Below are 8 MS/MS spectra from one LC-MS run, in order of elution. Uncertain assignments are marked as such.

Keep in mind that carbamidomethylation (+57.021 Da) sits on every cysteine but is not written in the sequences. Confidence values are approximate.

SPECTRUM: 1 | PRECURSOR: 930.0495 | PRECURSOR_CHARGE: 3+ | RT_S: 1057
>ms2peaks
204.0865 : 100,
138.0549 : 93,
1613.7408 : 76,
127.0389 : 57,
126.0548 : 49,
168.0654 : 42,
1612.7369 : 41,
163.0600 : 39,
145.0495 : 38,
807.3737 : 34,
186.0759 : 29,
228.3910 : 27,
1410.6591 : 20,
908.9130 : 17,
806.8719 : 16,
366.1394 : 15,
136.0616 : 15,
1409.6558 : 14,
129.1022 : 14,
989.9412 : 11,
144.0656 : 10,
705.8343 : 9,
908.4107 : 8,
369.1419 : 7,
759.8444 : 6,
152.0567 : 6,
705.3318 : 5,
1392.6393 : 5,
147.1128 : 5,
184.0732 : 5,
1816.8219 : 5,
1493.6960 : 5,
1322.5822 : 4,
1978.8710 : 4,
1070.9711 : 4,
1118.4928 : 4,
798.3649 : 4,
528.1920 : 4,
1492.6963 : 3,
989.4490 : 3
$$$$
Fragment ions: 129.1022 y1-H2O; 138.0549 ox HexNAc fragment; 144.0656 ox HexNAc fragment; 147.1128 y1; 168.0654 ox HexNAc-2H2O; 186.0759 ox HexNAc-H2O; 204.0865 ox HexNAc; 366.1394 ox HexHexNAc; 528.1920 ox Hex2HexNAc; 705.3318 Y0 2+; 705.8343 Y0 2+ isotope; 806.8719 Y1 2+; 908.4107 Y2 2+; 989.4490 y8; 1118.4928 y9; 1409.6558 Y0; 1410.6591 Y0 isotope; 1612.7369 Y1; 1613.7408 Y1 isotope
Peptide call: YKEEN(HexNAc2Hex6)TTYSFK (confidence 90%)

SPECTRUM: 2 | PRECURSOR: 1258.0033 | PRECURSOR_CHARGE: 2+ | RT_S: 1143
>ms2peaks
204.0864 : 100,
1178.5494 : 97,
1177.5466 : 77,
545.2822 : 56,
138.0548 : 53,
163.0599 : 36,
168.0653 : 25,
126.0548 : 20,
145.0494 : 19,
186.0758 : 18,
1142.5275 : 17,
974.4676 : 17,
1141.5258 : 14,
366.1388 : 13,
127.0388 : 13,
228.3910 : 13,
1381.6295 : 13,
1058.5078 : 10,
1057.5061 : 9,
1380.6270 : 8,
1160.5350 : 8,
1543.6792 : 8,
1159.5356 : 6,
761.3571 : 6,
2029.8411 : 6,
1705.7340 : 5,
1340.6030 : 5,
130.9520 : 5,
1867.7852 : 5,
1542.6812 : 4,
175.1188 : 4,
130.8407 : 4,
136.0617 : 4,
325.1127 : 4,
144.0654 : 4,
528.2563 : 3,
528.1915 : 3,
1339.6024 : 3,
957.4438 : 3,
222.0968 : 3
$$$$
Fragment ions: 138.0548 ox HexNAc fragment; 144.0654 ox HexNAc fragment; 168.0653 ox HexNAc-2H2O; 175.1188 y1; 186.0758 ox HexNAc-H2O; 204.0864 ox HexNAc; 366.1388 ox HexHexNAc; 528.1915 ox Hex2HexNAc; 528.2563 y4-NH3; 545.2822 y4; 761.3571 y6; 974.4676 Y0; 1177.5466 Y1; 1178.5494 Y1 isotope; 1380.6270 Y2; 1381.6295 Y2 isotope; 1542.6812 Y3
Peptide call: N(HexNAc2Hex7)VTDPSWR (confidence 90%)

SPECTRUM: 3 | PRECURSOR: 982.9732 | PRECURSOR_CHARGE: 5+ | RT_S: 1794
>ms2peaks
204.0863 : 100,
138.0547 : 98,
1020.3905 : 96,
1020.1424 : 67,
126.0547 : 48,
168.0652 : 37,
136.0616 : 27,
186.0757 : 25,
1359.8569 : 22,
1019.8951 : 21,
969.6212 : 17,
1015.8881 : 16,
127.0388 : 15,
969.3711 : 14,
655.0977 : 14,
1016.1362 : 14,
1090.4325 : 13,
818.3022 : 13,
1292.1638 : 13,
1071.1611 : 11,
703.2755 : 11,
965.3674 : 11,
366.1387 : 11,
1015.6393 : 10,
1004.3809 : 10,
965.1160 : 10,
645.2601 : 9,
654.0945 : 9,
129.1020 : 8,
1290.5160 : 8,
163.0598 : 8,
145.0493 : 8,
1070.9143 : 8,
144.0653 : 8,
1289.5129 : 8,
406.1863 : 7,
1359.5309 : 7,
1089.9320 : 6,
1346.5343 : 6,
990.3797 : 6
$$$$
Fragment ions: -
Peptide call: unknown

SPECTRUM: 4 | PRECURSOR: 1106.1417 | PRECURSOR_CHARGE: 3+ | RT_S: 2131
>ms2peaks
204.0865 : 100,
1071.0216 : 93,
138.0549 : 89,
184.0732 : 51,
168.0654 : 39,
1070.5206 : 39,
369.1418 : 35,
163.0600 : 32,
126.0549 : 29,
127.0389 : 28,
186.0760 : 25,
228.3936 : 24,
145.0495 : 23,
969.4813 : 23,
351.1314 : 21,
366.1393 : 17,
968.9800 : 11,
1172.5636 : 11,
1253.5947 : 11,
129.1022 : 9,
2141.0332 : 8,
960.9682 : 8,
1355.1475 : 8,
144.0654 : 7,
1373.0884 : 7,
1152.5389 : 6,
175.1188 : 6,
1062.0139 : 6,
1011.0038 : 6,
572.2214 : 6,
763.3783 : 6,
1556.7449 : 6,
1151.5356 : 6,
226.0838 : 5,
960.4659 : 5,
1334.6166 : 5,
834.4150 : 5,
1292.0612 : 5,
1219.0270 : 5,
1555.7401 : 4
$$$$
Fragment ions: -
Peptide call: no reliable match

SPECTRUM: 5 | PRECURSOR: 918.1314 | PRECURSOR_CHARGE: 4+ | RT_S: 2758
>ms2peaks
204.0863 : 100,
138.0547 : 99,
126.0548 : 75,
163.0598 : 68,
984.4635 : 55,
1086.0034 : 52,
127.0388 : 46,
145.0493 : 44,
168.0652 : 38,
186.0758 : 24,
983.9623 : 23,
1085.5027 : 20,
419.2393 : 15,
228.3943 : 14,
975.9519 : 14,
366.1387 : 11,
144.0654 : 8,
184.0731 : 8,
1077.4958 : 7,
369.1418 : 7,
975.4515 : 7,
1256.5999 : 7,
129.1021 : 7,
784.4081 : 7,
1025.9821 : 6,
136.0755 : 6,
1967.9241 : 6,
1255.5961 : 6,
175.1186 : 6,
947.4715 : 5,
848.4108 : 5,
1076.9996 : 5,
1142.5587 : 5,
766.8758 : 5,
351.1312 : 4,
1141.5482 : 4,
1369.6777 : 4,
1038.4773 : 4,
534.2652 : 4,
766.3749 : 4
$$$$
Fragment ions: 136.0755 Y immonium; 138.0547 ox HexNAc fragment; 144.0654 ox HexNAc fragment; 168.0652 ox HexNAc-2H2O; 175.1186 y1; 186.0758 ox HexNAc-H2O; 204.0863 ox HexNAc; 366.1387 ox HexHexNAc; 419.2393 y3; 534.2652 y4; 766.3749 y12 2+; 766.8758 y12 2+ isotope; 784.4081 y6; 947.4715 y7; 983.9623 Y0 2+; 1085.5027 Y1 2+; 1141.5482 y9; 1142.5587 y9 isotope; 1255.5961 y10; 1256.5999 y10 isotope
Peptide call: N(HexNAc2Hex8)GTYYLNGHYHIDFPR (confidence 90%)

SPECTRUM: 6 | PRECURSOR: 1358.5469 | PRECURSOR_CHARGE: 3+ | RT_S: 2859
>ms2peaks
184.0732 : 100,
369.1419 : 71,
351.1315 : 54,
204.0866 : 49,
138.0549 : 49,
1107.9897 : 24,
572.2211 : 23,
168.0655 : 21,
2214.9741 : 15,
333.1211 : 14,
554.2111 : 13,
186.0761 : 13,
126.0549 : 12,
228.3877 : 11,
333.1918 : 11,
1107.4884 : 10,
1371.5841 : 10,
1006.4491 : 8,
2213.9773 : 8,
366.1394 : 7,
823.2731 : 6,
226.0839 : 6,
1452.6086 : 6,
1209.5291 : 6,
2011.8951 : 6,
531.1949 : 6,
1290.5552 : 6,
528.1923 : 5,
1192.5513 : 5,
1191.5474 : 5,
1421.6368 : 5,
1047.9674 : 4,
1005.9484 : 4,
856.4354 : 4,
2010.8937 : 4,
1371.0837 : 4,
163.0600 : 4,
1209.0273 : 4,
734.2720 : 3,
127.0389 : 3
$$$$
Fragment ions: 138.0549 ox HexNAc fragment; 168.0655 ox HexNAc-2H2O; 186.0761 ox HexNAc-H2O; 204.0866 ox HexNAc; 333.1918 y2; 366.1394 ox HexHexNAc; 528.1923 ox Hex2HexNAc; 856.4354 y6; 1005.9484 Y0 2+; 1006.4491 Y0 2+ isotope; 1107.4884 Y1 2+; 1107.9897 Y1 2+ isotope; 1191.5474 y9; 1192.5513 y9 isotope; 1209.0273 Y2 2+; 1209.5291 Y2 2+ isotope; 1371.0837 Y4 2+; 1371.5841 Y4 2+ isotope; 1421.6368 y11; 2010.8937 Y0; 2011.8951 Y0 isotope; 2213.9773 Y1; 2214.9741 Y1 isotope
Peptide call: MSENKTEGYDNYFVWK, glycosylated (about 2061 Da of glycan, composition uncertain), taking the precursor as the M+2 isotope peak (confidence 90%)

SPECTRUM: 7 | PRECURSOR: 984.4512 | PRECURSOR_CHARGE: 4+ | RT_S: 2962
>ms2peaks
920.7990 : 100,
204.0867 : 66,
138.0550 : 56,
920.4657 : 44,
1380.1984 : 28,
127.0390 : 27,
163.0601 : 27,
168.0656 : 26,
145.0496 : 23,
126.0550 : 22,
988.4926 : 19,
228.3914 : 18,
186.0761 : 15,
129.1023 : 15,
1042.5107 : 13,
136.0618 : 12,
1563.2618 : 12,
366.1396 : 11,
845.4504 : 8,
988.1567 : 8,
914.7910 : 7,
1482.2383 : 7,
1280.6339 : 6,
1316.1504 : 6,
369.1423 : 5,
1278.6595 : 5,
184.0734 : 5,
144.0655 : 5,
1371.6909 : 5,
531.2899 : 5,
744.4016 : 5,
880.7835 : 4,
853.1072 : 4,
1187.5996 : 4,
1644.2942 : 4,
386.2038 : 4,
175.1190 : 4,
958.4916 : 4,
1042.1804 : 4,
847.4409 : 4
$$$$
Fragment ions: 138.0550 ox HexNAc fragment; 144.0655 ox HexNAc fragment; 168.0656 ox HexNAc-2H2O; 175.1190 y1; 186.0761 ox HexNAc-H2O; 204.0867 ox HexNAc; 366.1396 ox HexHexNAc; 386.2038 b4; 531.2899 y4; 744.4016 y6; 845.4504 y7; 920.4657 Y1 3+; 920.7990 Y1 3+ isotope; 988.1567 Y2 3+; 988.4926 Y2 3+ isotope; 1042.1804 Y3 3+; 1042.5107 Y3 3+ isotope; 1278.6595 Y0 2+; 1380.1984 Y1 2+
Peptide call: KAADEAEEGVRN(HexNAc2Hex6)ITQVTNVLNER (confidence 90%)

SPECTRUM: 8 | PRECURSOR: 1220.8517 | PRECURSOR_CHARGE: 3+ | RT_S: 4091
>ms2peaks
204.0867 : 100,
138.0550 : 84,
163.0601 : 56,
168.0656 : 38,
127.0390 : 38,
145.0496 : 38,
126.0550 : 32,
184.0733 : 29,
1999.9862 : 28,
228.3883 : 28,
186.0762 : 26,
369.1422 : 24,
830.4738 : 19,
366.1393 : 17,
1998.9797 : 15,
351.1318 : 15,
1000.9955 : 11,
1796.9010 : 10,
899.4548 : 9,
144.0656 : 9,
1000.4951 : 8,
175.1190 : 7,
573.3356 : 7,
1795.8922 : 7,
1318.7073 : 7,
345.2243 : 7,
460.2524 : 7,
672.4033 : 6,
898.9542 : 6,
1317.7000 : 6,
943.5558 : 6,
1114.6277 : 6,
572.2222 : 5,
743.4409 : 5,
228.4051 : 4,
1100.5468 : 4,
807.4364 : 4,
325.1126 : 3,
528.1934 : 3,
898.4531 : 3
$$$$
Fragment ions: 138.0550 ox HexNAc fragment; 144.0656 ox HexNAc fragment; 168.0656 ox HexNAc-2H2O; 175.1190 y1; 186.0762 ox HexNAc-H2O; 204.0867 ox HexNAc; 345.2243 y3; 366.1393 ox HexHexNAc; 460.2524 y4; 528.1934 ox Hex2HexNAc; 573.3356 y5; 672.4033 y6; 743.4409 y7; 830.4738 y8; 898.4531 Y0 2+; 898.9542 Y0 2+ isotope; 899.4548 Y0 2+ 2nd isotope; 943.5558 y9; 1114.6277 y11; 1795.8922 Y0; 1796.9010 Y0 isotope; 1998.9797 Y1; 1999.9862 Y1 isotope
Peptide call: FSTCSVGN(HexNAc2Hex9)ISAVLDAVR (confidence 90%)

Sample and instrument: Species in the dataset: Spodoptera frugiperda and Trichoplusia ni. The sample: strain: Sf9; material: whole cell lysate; medium: IPL-41 medium without additives; time: 4 days; extract: tryptic glycopeptides, IP-HILIC enriched; fraction: IP-HILIC fraction 35. For digestion, trypsin was used. Instrument: Orbitrap Exploris 480.